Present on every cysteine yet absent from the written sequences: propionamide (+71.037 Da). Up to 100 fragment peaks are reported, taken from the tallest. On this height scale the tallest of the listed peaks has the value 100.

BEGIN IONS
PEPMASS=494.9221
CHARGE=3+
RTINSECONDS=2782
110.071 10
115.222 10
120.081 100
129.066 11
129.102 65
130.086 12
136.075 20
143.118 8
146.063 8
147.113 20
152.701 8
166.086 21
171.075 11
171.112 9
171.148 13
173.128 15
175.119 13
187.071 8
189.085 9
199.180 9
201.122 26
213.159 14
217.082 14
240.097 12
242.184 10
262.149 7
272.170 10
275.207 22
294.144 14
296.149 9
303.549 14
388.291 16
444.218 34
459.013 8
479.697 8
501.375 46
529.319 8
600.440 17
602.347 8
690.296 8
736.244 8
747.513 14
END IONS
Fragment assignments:
147.113  y1
275.207  y2
388.291  y3
501.375  y4
600.440  y5
747.513  y6
217.082  b2
736.244  b6
129.102  y1-H2O
130.086  y1-NH3
189.085  a2
120.081  immonium F
Best hit: TDM[Oxidation]ENEFVIIKK
Probability correct: 0.99
Modifications: oxidation on M3; Formula: C65H107N15O22S; Calculated monoisotopic mass: 1481.7436 Da; Mass error: +0.6 ppm; Cleavages seen: 7 of 11; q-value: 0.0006; Order not fixed by the main ion series: T1-D2, M3-E6

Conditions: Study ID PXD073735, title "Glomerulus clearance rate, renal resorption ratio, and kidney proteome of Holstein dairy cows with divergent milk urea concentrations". This one is from Bos taurus. The sample: strain: German Holstein; material: kidney cortex and medulla; medium: total mixed ration, 15% crude protein. Digestion: trypsin. What were the spectra measured on? Q Exactive HF.